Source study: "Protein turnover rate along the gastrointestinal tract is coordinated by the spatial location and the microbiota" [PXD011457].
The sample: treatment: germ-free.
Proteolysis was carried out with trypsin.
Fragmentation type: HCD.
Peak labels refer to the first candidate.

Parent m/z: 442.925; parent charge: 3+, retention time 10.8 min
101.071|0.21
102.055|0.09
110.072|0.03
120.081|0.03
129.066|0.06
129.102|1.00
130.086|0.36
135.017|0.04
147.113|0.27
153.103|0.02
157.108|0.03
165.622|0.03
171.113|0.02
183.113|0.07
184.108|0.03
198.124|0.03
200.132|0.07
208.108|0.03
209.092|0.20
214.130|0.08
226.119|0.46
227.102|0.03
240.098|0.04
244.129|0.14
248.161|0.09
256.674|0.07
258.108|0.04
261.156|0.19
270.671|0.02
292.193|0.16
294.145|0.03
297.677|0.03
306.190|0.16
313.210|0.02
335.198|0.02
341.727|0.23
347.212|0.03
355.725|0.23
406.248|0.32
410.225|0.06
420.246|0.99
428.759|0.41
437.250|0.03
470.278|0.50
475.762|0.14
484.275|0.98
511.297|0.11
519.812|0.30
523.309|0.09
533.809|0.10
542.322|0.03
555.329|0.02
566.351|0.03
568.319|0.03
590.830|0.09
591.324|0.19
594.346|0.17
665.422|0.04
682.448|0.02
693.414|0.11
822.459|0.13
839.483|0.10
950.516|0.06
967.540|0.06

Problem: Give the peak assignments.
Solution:
129.102	y1-H2O
420.246	b7++
484.275	b8++
130.086	y1-NH3
147.113	y1
355.725	b6++
101.071	Q immonium
261.156	y2
594.346	b5-NH3
306.190	b5++
475.762	b8-NH3++
244.129	y2-NH3
822.459	b7-NH3
693.414	b6-NH3
533.809	b9++
839.483	b7
102.055	E immonium
523.309	b4-NH3
590.830	b10++
214.130	b3++
410.225	b3-NH3
967.540	b8
950.516	b8-NH3
258.108	int EQ
240.098	int EQ-H2O
437.250	parent-NH3+++
157.108	b2++
297.677	b5-NH3++
347.212	b6-NH3++
313.210	b2
270.671	b4++
171.113	int AV

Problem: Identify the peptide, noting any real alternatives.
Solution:
#1 RRNIAVEQVNK (99%)

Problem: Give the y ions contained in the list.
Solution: y1 and y2.

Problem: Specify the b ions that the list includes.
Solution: b2, b3, b4, b5, b6, b7, b8, b9 and b10.

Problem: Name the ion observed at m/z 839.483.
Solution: The peak at m/z 839.483 is b7: the first 7 residues (RRNIAVE), charge 1+.

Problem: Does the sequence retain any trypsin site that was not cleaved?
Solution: 2 in total, after R1 and R2.